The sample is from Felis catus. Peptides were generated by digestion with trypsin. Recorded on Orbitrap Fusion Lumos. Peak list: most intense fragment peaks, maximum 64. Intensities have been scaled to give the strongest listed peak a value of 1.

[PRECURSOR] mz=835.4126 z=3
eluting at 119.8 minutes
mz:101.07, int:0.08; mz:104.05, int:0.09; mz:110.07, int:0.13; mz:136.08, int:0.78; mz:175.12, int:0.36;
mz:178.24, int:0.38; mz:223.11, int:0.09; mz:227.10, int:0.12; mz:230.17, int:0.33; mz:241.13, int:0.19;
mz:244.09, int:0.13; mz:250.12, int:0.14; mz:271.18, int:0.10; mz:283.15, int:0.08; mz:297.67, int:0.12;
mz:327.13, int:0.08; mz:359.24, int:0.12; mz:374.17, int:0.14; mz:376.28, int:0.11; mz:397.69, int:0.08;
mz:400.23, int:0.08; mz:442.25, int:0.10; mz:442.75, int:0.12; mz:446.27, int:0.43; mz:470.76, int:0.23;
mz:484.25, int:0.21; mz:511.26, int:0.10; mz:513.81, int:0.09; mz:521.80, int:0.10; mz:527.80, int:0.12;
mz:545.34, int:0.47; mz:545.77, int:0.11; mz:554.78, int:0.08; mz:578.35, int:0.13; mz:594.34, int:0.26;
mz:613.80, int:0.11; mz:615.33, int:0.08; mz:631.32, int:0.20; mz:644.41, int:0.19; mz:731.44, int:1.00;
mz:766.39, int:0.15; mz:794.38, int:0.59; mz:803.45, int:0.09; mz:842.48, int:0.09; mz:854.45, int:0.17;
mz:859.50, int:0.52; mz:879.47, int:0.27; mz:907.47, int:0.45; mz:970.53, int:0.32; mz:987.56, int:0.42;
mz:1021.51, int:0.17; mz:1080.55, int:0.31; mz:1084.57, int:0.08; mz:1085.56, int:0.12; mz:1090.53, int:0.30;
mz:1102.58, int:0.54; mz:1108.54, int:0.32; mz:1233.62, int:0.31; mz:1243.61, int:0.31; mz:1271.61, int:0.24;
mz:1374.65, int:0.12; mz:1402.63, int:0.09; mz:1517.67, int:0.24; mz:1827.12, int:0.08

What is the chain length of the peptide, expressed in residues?
Number of residues: 21.

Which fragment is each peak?
imm(Q) 101.07
imm(M) 104.05
imm(Y) 136.08
y1 175.12
internal-PE 227.10
b2-NH3 241.13
internal-DQ 244.09
y2-NH3 271.18
y3 359.24
internal-PEF 374.17
b6(2+) 397.69
y4 446.27
b4 484.25
b8(2+) 511.26
y5 545.34
b9-H2O(2+) 545.77
b5 631.32
y6 644.41
y7 731.44
a6 766.39
b6 794.38
y8-NH3 842.48
y8 859.50
a7 879.47
b7 907.47
y9-NH3 970.53
y9 987.56
b8 1021.51
a9 1080.55
y10-H2O 1084.57
y10-NH3 1085.56
b9-H2O 1090.53
y10 1102.58
b9 1108.54
y11 1233.62
a10 1243.61
b10 1271.61
b12 1517.67

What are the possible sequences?
TRPEFYLNSYMDQQSVVSAIR
Confidence in the match: almost certain

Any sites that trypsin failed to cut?
Zero.

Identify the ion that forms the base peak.
That peak, m/z 731.44, is y7: the last 7 residues (SVVSAIR), charge 1+.

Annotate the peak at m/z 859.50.
The peak at m/z 859.50 belongs to y8, i.e. the last 8 residues (QSVVSAIR), charge 1+.

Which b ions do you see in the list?
b4, b5, b6, b7, b8, b9, b10 and b12.